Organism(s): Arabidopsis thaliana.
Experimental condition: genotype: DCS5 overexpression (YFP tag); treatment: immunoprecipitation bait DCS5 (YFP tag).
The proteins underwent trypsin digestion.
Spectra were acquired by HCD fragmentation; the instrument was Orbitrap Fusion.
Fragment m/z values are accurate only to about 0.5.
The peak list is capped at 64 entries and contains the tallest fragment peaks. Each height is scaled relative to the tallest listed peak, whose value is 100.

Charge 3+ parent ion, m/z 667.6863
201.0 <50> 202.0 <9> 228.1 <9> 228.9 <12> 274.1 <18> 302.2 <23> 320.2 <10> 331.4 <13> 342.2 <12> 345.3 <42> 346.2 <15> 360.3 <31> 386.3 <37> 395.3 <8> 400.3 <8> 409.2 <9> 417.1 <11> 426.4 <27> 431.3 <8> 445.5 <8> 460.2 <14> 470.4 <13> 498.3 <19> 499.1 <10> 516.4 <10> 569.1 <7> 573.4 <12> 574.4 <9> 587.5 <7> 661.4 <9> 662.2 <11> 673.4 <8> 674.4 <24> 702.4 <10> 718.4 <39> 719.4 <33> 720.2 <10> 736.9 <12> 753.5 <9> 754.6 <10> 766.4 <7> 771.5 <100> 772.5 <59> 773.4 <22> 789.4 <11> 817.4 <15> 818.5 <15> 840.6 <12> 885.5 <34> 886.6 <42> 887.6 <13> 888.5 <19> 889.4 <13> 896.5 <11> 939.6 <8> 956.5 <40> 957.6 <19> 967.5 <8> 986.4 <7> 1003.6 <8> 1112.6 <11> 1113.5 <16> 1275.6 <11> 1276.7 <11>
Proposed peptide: EVPGFPVYGVANPTIDGIR
ID confidence: 0.99
Error: +0.2 ppm
Explained intensity: 37%
Bond coverage: 9 of 18
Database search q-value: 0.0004
Peak assignments:
ion	m/z
y3	345.3
y4	460.2
y5	573.4
y6	674.4
y7++	386.3
y8	885.5
y9	956.5
y11	1112.6
y12	1275.6
y7-H2O	753.5
y9-NH3	939.6
a2	201.0
y7 or b15++	771.5
y9 M+1	957.6
y12 M+1	1276.7